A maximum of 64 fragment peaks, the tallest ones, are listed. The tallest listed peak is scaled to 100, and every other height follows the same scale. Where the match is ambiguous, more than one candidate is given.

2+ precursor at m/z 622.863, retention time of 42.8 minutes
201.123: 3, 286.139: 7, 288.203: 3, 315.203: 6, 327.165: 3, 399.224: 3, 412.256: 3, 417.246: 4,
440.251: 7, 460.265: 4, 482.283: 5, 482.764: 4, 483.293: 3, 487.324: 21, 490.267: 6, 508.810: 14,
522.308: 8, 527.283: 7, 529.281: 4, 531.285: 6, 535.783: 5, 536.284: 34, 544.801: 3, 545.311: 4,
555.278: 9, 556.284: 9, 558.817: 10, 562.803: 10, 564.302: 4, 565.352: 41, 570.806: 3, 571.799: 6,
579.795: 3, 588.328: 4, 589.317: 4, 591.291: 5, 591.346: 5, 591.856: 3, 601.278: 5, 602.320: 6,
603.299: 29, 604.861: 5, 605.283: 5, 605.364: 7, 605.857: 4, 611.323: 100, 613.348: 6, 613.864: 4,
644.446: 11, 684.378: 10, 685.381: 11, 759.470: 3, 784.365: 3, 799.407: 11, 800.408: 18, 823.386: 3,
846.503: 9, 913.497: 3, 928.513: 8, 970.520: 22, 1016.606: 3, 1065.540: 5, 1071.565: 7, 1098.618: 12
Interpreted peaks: a2 (201.123), b3 (286.139), b4 (399.224), y9^2+ (508.810), y10^2+ (565.352), b6 (601.278), p-H2O^2+ (613.864), y5 (644.446), y6 (759.470), y7 (846.503), b9 (970.520), y9 (1016.606), b10 (1098.618)
Shortlist:
1. DLGLSDKQIKK | very strong
Calculated mass: 1243.7136 Da | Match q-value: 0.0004 | Precursor neutral mass: 1243.711 Da

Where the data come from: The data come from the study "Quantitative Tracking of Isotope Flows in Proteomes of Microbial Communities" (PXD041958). Cleaved with trypsin. The spectra come from LTQ Orbitrap Velos, and fragmentation was by CID.